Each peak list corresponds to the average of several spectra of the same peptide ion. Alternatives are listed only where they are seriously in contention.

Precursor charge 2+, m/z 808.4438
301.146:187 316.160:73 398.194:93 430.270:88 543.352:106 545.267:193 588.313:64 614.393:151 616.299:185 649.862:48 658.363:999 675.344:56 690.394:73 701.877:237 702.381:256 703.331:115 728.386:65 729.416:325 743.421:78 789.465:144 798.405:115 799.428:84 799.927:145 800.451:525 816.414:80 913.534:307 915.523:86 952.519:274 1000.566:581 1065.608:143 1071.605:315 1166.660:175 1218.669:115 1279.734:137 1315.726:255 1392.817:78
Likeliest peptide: AAASPFASLADALLAAR 99%
Modifications: none; Matched intensity: 82%; Bond coverage: 11 of 16
Explained peaks: 301.146 is b4; 316.160 is int. PFA; 398.194 is b5; 430.270 is y4; 543.352 is y5; 545.267 is b6; 588.313 is a7; 614.393 is y6; 616.299 is b7; 658.363 is y13++; 675.344 is a8; 701.877 is y14++; 702.381 is y14++ isotope; 703.331 is b8; 728.386 is y15-H2O++; 729.416 is y7; 798.405 is b9-H2O; 799.428 is p-H2O++; 799.927 is p-NH3++; 800.451 is y8; 816.414 is b9; 913.534 is y9; 1000.566 is y10; 1071.605 is y11; 1218.669 is y12; 1315.726 is y13

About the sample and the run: Source organism: Zea mays. Dissociation method: CID.